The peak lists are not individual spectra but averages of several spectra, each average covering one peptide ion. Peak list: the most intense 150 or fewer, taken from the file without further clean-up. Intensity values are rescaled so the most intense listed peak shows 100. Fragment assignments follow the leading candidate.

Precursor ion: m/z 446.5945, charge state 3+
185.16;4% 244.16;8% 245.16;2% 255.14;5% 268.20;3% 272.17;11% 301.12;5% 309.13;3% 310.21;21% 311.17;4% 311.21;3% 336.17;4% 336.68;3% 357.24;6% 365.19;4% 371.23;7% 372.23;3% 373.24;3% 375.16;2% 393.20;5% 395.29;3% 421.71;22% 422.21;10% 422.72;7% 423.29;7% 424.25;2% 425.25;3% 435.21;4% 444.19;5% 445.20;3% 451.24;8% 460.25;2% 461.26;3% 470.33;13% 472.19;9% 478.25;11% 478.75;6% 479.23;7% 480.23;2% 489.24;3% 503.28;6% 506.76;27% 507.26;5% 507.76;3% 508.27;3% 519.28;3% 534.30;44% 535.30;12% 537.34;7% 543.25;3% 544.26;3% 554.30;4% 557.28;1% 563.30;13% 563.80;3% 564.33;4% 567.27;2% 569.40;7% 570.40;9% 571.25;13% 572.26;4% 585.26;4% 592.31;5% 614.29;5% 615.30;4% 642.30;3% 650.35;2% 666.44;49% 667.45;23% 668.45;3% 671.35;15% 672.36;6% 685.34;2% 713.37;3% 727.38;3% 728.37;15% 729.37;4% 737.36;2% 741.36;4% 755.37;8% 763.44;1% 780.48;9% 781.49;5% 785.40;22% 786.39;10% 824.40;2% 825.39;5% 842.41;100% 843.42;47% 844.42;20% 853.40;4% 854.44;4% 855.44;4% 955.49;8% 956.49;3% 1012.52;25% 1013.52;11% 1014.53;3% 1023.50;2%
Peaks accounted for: {"272.17": "y2 +PR", "371.23": "y3 +V", "534.30": "y4 +Y", "671.35": "y5 +H", "336.17": "y5^2", "728.37": "y6 +G", "785.40": "y7 +G", "393.20": "y7^2", "842.41": "y8 +G", "421.71": "y8^2", "955.49": "y9 +I", "478.25": "y9^2", "1012.52": "y10 +G", "506.76": "y10^2", "563.30": "y11^2 +L", "255.14": "y2-17", "825.39": "y8-17", "185.16": "a2", "301.12": "internal-HY", "309.13": "internal-GGGH", "336.68": "y5^2+i", "372.23": "y3+i", "422.21": "y8^2+i", "422.72": "y8^2+2i", "478.75": "y9^2+i", "507.26": "y10^2+i", "507.76": "y10^2+2i", "508.27": "y10^2+3i", "535.30": "y4+i", "563.80": "y11^2+i", "672.36": "y5+i", "729.37": "y6+i", "786.39": "y7+i", "843.42": "y8+i", "844.42": "y8+2i", "956.49": "y9+i", "1013.52": "y10+i", "1014.53": "y10+2i"}
Likeliest peptide: VLLGIGGGHYVPR
Estimated confidence: 0.99
Next best: -
PTMs: none
Chemical formula: C62H100N18O15
Intensity explained: 59%

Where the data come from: The sample is from Zea mays. Fragmentation | CID.